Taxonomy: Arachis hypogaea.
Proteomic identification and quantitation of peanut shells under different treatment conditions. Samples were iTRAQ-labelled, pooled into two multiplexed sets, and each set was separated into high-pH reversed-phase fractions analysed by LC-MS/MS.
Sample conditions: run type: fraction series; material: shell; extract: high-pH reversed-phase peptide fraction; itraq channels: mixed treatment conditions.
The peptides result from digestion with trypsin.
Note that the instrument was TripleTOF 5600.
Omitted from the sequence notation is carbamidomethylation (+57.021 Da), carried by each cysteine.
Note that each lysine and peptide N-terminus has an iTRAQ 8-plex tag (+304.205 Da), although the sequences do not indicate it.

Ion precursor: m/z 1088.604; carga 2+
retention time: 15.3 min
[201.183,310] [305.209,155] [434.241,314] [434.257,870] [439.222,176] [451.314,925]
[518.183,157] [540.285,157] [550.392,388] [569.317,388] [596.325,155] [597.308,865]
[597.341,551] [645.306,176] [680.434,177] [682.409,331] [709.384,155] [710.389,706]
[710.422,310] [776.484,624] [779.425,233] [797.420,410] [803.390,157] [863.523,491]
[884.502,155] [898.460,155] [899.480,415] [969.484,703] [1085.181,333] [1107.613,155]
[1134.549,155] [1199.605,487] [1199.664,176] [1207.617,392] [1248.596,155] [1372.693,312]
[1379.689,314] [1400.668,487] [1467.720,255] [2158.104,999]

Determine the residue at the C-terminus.
Lysine (K)

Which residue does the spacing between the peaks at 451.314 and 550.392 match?
The step is 99.078; valine (V) has residue mass 99.068 and matches it.

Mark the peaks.
451.31 [y1]; 550.39 [y2]; 776.48 [y4]; 863.52 [y5]; 1207.62 [y8]; 434.26 [b1]; 597.31 [b2]; 710.39 [b3]; 797.42 [b4]; 898.46 [b5]; 1199.61 [b8]; 1400.67 [b10]; 779.43 [b4-18]; 569.32 [a2]; 682.41 [a3]; 305.21 [cleaved tag]

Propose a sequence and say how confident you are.
* EYISTATENSPEVK, 99%

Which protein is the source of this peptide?
Protein FATTY ACID EXPORT 3 (Ahy_A04g018754, A0A445DEH9), residues 170 to 183; the same sequence is also encoded elsewhere (other genes: 1).

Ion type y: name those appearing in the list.
y1, y2, y4, y5 and y8.

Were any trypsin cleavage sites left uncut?
None were missed.